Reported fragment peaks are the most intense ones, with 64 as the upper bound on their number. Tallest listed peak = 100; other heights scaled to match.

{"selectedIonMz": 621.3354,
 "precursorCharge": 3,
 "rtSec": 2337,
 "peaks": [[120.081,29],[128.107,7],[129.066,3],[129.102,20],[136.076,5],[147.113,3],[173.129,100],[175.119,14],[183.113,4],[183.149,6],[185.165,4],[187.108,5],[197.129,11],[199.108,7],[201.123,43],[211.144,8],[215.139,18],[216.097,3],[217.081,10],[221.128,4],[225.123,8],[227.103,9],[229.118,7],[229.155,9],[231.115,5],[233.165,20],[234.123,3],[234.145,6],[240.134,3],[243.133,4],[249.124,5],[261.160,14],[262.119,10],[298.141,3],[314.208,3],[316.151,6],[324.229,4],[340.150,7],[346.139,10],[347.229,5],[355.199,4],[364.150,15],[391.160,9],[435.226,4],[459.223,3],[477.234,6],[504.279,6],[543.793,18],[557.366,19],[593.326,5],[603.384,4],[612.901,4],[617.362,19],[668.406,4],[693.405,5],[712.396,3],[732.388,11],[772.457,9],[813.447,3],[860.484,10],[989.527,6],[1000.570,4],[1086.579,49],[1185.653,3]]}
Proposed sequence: TVLFTDVPEKDLSLER (secure)
Elemental formula: C83H136N20O28
Precursor error: +0.6 ppm
Bond coverage: 10 of 15
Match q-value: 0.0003
Order not shown by the fragments: T1-V2, F4-D6, S13-E15
Peaks accounted for:
- 175.12: y1
- 504.28: y4
- 617.36: y5
- 732.39: y6
- 860.48: y7
- 989.53: y8
- 1086.58: y9
- 543.79: y9^2+
- 1185.65: y10
- 593.33: y10^2+
- 201.12: b2
- 314.21: b3
- 183.11: b2-H2O
- 173.13: a2
- 197.13: internal VP
- 199.11: internal PE-CO
- 215.14: internal LE-CO
- 217.08: internal TD
- 221.13: internal FT-CO
- 225.12: internal LE-H2O
- 227.10: internal PE
- 229.12: internal DL
- 231.12: internal FT-H2O
- 233.17: internal LF-CO
- 243.13: internal LE
- 249.12: internal FT
- 261.16: internal LF
- 298.14: internal TDV-H2O
- 316.15: internal TDV
- 346.14: internal FTD-H2O
- 355.20: internal PEK
- 364.15: internal FTD
- 477.23: internal LFTD
- 120.08: imm(F)

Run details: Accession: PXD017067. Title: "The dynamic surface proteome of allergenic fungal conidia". The study profiles surface-exposed and secreted proteins of allergenic fungal conidia by trypsin shaving, comparing the Aspergillus fumigatus surface proteome across growth temperatures and germination stages, and extends the comparison to Alternaria alternata, Penicillium rubens and Cladosporium herbarum. Recorded for this sample: organism: Alternaria alternata; material: resting conidia. Peptides were produced with trypsin as the protease. The peptides were measured on Q Exactive.